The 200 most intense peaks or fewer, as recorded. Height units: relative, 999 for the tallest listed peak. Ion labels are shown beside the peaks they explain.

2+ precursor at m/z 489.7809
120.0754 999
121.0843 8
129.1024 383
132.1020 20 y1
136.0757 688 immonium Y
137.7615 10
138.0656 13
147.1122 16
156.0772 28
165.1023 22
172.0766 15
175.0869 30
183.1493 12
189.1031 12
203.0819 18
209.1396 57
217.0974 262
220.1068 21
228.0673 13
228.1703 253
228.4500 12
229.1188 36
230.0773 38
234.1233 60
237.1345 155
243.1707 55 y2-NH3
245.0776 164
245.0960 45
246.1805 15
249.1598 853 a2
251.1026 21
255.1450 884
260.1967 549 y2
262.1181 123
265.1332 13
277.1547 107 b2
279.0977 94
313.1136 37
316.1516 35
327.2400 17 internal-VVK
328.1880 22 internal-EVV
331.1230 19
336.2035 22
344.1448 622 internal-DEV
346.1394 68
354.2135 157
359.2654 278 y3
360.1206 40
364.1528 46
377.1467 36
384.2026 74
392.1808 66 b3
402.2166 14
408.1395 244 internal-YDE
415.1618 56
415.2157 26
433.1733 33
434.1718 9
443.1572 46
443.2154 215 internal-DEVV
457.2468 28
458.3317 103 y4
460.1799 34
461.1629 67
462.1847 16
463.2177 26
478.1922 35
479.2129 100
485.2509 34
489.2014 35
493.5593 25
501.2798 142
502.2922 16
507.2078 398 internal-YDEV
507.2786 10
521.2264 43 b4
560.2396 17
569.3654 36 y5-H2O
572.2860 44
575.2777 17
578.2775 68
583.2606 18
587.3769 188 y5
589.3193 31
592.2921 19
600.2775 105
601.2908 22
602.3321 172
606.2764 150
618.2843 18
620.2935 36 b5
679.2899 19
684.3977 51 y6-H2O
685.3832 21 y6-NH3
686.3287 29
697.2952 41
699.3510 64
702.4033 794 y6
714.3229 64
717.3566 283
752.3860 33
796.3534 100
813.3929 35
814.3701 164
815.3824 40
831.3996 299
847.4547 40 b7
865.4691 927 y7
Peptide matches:
1) IYDEVVKL (confidence 0.99)
Calculated monoisotopic mass: 977.5433 Da
Bond coverage: 7 of 7
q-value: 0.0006
Stretches of unproven order: none

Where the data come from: This sample is of Homo sapiens origin. Recorded for this sample: strain: C1R.B*35:01; material: B-lymphoblastoid cells; genotype: transfected with HLA-B*35:01; treatment: uninfected; extract: HLA class I peptides immunopurified with W6/32 antibody; fraction: pool 1. These peptides were analyzed without prior protease digestion. MS instrument: Q Exactive.